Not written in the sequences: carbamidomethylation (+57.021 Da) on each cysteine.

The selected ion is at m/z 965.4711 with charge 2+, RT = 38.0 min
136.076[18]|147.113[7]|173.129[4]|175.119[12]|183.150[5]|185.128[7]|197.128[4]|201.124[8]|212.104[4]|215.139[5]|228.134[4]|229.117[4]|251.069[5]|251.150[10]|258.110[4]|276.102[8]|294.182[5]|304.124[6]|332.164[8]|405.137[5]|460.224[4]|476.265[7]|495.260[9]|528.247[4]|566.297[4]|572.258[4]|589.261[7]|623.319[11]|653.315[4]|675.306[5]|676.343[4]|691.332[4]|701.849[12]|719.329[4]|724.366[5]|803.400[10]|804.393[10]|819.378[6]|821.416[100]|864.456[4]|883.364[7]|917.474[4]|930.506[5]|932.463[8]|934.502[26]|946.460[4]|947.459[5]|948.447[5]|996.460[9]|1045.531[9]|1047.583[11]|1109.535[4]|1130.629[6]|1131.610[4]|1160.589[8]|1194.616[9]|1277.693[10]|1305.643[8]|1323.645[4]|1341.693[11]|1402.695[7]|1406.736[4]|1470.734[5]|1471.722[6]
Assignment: LAM[+15.9949]QEFM[+15.9949]LLPTGASNFK (prob. 99%)
Chemical formula: C86H136N20O26S2
Monoisotopic mass: 1928.9376 Da
Precursor error: -5.2 ppm
Matched intensity: 61%
Order not fixed by the main ion series: L1-A2, S14-N15
Explained peaks:
147.11  y(1)
294.18  y(2)
495.26  y(4)
566.30  y(5)
623.32  y(6)
724.37  y(7)
821.42  y(8)
934.50  y(9)
1047.58  y(10)
1194.62  y(11)
1341.69  y(12)
1470.73  y(13)
185.13  b(2)
332.16  b(3)
460.22  b(4)
589.26  b(5)
883.36  b(7)
996.46  b(8)
1109.54  b(9)
803.40  y(8)-H2O
804.39  y(8)-NH3
917.47  y(9)-NH3
1130.63  y(11)-CH4SO
1277.69  y(12)-CH4SO
1406.74  y(13)-CH4SO
819.38  b(7)-CH4SO
932.46  b(8)-CH4SO
258.11  int. QE
276.10  int. M[+15.9949]Q
528.25  int. PTGASN

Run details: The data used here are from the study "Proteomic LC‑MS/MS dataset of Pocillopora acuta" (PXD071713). Material from Pocillopora acuta was analysed. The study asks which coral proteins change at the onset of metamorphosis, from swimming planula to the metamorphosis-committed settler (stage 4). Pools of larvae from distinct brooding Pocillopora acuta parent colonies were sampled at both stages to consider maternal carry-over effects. Sample conditions: material: whole larvae (pool of 10); time: stage 4 settler. For digestion, trypsin was used. Instrument used: Q Exactive HF. Fragmentation used: HCD.